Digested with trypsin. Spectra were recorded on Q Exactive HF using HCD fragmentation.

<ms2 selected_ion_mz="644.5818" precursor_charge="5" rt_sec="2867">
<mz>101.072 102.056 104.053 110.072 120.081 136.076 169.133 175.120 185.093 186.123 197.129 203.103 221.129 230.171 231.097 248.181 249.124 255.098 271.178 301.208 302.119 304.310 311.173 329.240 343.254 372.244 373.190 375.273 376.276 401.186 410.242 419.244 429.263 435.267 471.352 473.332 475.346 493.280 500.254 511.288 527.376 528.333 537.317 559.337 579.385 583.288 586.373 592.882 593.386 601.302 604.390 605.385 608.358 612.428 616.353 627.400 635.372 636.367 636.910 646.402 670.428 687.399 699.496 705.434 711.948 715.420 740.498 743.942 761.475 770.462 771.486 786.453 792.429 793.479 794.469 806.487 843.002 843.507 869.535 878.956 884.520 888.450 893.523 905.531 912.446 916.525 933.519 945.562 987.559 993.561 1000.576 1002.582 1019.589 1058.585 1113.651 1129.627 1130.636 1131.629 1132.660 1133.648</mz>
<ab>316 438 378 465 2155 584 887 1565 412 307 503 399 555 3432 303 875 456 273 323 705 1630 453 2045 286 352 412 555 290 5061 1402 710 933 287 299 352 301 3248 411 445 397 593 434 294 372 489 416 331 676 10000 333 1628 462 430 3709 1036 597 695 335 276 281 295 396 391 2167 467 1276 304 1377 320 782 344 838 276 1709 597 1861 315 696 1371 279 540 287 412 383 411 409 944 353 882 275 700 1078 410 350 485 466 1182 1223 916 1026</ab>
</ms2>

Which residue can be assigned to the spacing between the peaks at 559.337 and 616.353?
Observed 57.016, residue mass 57.021, matched to glycine (G).

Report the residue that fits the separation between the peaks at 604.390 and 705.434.
The observed gap, 101.044, agrees with the residue mass of threonine (T), 101.048.

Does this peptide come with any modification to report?
Yes. To be listed: a TMT 6/10/11-plex tag on the N-terminus, a TMT 6/10/11-plex tag on K7, oxidation on M10 and a TMT 6/10/11-plex tag on K24.

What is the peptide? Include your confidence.
(+229.16)-VETGVLK(+229.16)PGM(+15.99)VVTFAPVNVTTEVK(+229.16) 99%

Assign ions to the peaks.
immonium E 102.056 | immonium M 104.053 | immonium F 120.081 | internal PV-CO 169.133 | internal TT-H2O 185.093 | internal PV 197.129 | internal TT 203.103 | internal TF-CO 221.129 | tag ion 230.171 | internal ET 231.097 | internal TF 249.124 | internal PGM(+15.99) 302.119 | internal PVN 311.173 | b1 329.240 | y1 376.276 | internal PGM(+15.99)V 401.186 | internal PVNV 410.242 | internal LK(+229.16) 471.352 | y2 475.346 | internal PGM(+15.99)VV 500.254 | internal PVNVT 511.288 | b3 559.337 | y3-H2O 586.373 | b7++ 593.386 | internal PGM(+15.99)VVT 601.302 | y3 604.390 | y9++ 608.358 | b4 616.353 | y10-NH3++ 635.372 | b9++ 670.428 | y4 705.434 | b5 715.420 | b10++ 743.942 | b11++ 793.479 | y5 806.487 | b12++ 843.002 | b13-H2O++ 884.520 | b13++ 893.523 | b15++ 1002.582 | y7 1019.589

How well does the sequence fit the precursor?
The theoretical value, m/z 644.5794, yields a relative error of +3.8 ppm.

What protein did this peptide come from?
Elongation factor 1-alpha 1 (Eef1a1, P62630), residues 267 to 290 (other genes whose proteins hold it: 3).